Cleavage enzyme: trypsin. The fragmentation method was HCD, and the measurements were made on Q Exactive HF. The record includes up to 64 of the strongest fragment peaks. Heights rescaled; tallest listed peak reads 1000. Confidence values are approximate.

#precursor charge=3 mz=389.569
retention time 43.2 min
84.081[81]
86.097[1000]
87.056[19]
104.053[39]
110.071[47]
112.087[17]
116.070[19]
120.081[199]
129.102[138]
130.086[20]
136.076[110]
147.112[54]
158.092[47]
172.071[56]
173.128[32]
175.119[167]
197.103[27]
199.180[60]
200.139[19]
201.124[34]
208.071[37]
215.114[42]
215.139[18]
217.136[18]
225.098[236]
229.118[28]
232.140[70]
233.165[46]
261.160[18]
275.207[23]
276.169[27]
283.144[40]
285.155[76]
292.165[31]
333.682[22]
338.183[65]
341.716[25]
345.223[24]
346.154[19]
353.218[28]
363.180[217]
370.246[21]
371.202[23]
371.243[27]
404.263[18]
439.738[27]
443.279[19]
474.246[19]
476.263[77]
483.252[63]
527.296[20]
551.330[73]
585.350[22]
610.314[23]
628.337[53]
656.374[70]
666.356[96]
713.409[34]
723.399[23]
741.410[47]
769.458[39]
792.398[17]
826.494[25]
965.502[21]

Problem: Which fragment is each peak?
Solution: y1 +K (147.112); y2 +K (275.207); y5 +AFY (656.374); y6 +I (769.458); b3 +IGN (285.155); y1-H2O (129.102); y1-NH3 (130.086); Imm-K-NH3 (84.081); Imm-L/I (86.097); Imm-N (87.056); Imm-F (120.081); Imm-Y (136.076)

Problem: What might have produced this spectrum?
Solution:
1. IGNLIAFYKK [secure, 99%]
Apparently also in the isolation window: SHIVGRPMSILMGR, 4+, precursor 389.22. Ions: y1 (175.119); b2 (225.098); y2 (232.140); b3 (338.183); y3 (363.180); y4 (476.263); b9 (965.502)